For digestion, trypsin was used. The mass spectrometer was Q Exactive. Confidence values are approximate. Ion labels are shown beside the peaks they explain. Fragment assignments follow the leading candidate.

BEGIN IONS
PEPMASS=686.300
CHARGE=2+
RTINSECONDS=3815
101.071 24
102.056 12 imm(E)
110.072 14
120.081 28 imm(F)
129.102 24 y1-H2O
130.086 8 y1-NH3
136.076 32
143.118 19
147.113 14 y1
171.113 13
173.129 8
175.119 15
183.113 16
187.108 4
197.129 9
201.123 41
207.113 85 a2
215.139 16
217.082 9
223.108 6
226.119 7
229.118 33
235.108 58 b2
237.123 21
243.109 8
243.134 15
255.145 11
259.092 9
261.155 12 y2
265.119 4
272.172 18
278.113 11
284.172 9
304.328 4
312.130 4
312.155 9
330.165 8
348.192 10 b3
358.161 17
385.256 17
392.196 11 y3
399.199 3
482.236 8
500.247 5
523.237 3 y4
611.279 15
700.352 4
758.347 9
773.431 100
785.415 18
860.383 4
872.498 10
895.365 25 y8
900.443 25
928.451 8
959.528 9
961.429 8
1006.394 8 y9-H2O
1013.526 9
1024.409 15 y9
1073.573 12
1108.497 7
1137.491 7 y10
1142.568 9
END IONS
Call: SFLEGGEEMMNK (prob. 99%)
Modified residues: none
Molecular formula: C57H90N14O21S2
Monoisotopic mass: 1370.5846 Da
Cleavages seen: 7 of 11
Probable second peptide in the scan: ITDLGIFPDDHK [z=2] - b2 215.139, y2 284.172, b3 330.165, y3 399.199, y5 611.279, y6 758.347, y8 928.451